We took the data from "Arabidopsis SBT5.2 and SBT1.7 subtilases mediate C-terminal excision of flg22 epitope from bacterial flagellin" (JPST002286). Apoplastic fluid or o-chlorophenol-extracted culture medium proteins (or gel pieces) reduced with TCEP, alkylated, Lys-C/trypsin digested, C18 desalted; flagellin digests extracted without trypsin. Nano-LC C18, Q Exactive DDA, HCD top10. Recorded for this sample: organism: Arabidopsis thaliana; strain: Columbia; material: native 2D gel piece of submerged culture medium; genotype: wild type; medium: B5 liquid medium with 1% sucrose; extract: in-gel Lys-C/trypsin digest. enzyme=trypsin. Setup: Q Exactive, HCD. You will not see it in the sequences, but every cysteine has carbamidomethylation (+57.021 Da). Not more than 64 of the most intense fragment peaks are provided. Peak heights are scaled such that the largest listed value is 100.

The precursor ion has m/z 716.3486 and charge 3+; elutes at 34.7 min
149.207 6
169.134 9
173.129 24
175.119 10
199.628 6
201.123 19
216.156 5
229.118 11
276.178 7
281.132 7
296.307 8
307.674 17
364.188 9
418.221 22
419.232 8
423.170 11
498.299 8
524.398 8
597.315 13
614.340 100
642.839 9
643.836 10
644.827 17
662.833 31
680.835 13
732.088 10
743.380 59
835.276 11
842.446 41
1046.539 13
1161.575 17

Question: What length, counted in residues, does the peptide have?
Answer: 18 residues long.

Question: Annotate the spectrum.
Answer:
a2	173.129
y1	175.119
b2	201.123
ID internal	229.118
y5++	307.674
b3	364.188
y3	418.221
YMQ internal	423.170
y5-NH3	597.315
y5	614.340
y6	743.380
y7	842.446
y9	1046.539
y10	1161.575

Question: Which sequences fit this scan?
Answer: TVYMQSYIDGFVEPVGWR
Match probability: 0.99

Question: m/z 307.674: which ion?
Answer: The peak at m/z 307.674 is y5++: the last 5 residues (PVGWR), charge 2+.

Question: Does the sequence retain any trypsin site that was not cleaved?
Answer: Zero.

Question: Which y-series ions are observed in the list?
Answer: y1, y3, y5, y6, y7, y9 and y10.